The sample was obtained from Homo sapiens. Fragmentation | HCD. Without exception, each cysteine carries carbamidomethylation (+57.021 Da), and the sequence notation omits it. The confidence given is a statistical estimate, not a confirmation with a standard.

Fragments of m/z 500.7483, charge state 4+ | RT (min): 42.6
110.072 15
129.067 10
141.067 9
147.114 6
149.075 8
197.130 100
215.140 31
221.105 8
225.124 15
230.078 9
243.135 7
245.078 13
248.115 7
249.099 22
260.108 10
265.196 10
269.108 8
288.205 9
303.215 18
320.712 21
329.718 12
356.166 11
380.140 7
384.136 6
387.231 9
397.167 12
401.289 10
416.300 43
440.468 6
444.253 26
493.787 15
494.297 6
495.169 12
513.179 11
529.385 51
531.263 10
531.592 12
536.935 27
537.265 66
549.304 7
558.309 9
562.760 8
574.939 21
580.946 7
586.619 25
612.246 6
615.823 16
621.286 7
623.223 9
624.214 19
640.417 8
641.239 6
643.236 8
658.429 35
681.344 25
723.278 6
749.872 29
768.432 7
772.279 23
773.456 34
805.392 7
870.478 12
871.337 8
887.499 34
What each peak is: y4 529.39 | y3 416.30 | y5 658.43 | y6 773.46 | y7 887.50 | a2 215.14 | y12(2+) 749.87 | y7(2+) 444.25 | y14(3+) 586.62 | y11(2+) 681.34 | y5-H2O(2+) 320.71 | y2 303.22 | y10(2+) 615.82 | imm. H 110.07 | y8(2+) 493.79 | b2-H2O 225.12 | DE internal 245.08 | y5(2+) 329.72 | MQH internal 397.17 | y7-NH3 870.48 | HMDE internal 513.18 | b3-H2O 356.17 | y4(2+) 265.20 | MQ internal 260.11 | y9(2+) 558.31 | y6(2+) 387.23 | ND internal 230.08 | HM internal 269.11 | y5-H2O 640.42 | y9-H2O(2+) 549.30 | b5-H2O 621.29 | y13-NH3(2+) 805.39 | b2 243.14 | HMD internal 384.14 | y1 147.11
Potential peptides:
1) ELMQHMDEVNDELIRK | 0.99
Theoretical neutral mass: 1998.9503 Da
Precursor error: +6.9 ppm
Share of listed intensity explained: 57%
Bonds covered: 13 of 15
Organism: Homo sapiens
Stretches of unproven order: E1-L2, M3-Q4